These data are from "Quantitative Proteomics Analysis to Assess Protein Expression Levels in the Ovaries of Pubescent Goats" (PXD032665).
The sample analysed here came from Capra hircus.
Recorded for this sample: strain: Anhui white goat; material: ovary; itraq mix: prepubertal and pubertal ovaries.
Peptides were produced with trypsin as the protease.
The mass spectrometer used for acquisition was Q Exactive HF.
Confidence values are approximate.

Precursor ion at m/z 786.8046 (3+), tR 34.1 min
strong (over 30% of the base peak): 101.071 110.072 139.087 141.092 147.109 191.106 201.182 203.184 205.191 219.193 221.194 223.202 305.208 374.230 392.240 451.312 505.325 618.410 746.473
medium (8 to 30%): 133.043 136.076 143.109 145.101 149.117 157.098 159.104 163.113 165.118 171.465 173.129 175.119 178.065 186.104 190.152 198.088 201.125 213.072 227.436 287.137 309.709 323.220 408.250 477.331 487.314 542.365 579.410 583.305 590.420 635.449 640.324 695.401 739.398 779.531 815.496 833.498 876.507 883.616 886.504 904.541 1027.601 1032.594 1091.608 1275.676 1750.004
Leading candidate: [+304.2054]-SIIQSAQQDSIK[+304.2054]K[+304.2054]
Conf.: 0.99
Formula: C82[13C]21H180N27[15N]3O31 | Theoretical neutral mass: 2357.4046 Da | Mass error: -5.4 ppm | Matched intensity: 36% | Cleavages seen: 10 of 12 | Measured neutral mass: 2357.392 Da
Fragment matches:
| m/z | ion |
|---|---|
| 101.071 | immonium Q |
| 305.208 | whole tag |
| 392.240 | b1 |
| 451.312 | y1 |
| 477.331 | a2 |
| 487.314 | b2-H2O |
| 505.325 | b2 |
| 542.365 | y4^2 |
| 590.420 | a3 |
| 618.410 | b3 |
| 746.473 | b4 |
| 815.496 | b5-H2O |
| 833.498 | b5 |
| 883.616 | y2 |
| 904.541 | b6 |
| 1032.594 | b7 |
| 1275.676 | b9 |